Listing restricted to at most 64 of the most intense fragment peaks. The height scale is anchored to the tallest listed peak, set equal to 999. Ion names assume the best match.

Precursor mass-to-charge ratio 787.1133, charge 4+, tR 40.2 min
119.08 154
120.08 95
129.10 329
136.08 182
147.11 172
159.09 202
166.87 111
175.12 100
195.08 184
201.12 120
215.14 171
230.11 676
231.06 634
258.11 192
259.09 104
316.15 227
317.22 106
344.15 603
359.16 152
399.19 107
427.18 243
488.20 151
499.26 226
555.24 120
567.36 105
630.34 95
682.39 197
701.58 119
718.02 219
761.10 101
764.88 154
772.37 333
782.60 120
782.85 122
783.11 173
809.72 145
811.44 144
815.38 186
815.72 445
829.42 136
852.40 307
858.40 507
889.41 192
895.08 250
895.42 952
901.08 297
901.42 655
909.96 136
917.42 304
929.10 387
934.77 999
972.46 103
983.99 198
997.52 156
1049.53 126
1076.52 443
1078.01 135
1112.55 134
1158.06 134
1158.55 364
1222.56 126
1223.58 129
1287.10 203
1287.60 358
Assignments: y1 (147.11); y3 (317.22); y5 (567.36); y6 (682.39); y7 (811.44); y8 (997.52); y8++ (499.26); y9 (1112.55); y15++ (909.96); y18++ (1076.52); y18+++ (718.02); y19++ (1158.06); y19+++ (772.37); y20++ (1222.56); y20+++ (815.38); y21++ (1287.10); y21+++ (858.40); y22+++ (901.08); y23+++ (934.77); y24+++ (972.46); b2 (231.06); b3 (344.15); y1-H2O (129.10); b4-H2O (427.18); b5-H2O (555.24); a3 (316.15); p-H2O++++ (782.60); p-NH3++++ (782.85); internal SL (201.12); internal IT (215.14); internal TQ (230.11); internal QE (258.11); internal EE (259.09); internal TQE (359.16); internal TQEE (488.20); immonium F (120.08); immonium Y (136.08); immonium W (159.09); p-NH3++++ 13C (783.11); y20+++ 13C (815.72); y22+++ 13C (901.42); y19++ 13C (1158.55); y21++ 13C (1287.60)
Proposed peptide: DDITQEEYGEFYKSLTNDWEDHLAVK
Est. probability: 99%
PTMs: none
Formula: C140H201N33O50
Monoisotopic mass: 3144.4200 Da
Error: +1.3 ppm
Cleavages seen: 15 of 25
Organism: Homo sapiens
Neutral mass: 3144.424 Da

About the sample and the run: The sample was sourced from Homo sapiens. Sample details: clinical group: histologically normal; time: fetal; material: ovary; extract: basic reversed-phase peptide fractionation; method: basic reversed-phase fractionation, LTQ Orbitrap Velos; fraction: 12. Fragmentation by HCD.